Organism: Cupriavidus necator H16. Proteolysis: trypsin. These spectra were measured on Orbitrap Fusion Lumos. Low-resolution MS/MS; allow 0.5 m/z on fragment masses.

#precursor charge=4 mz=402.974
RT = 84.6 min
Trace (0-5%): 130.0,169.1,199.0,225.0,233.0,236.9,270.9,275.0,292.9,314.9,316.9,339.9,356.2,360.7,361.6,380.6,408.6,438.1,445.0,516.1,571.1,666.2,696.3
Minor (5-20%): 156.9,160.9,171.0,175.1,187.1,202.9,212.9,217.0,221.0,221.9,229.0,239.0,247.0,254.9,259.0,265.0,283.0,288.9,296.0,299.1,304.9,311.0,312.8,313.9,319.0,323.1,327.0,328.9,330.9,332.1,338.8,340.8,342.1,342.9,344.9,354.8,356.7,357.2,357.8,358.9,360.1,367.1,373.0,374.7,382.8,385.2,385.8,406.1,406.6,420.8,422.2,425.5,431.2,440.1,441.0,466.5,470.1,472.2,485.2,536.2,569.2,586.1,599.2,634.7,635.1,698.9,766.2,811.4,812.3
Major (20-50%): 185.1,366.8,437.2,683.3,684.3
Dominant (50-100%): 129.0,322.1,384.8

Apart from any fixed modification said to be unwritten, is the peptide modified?
No, none.

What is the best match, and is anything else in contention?
1. LVKENDVKFVDFR, 99%

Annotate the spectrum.
b3++ = 171.0, y1 = 175.1, a2 = 185.1, b2 = 212.9, y2 = 322.1, y6++ = 406.1, y3 = 437.2, y3 isotope = 438.1, y4 = 536.2, y5 = 683.3, y5 isotope = 684.3, y6 = 811.4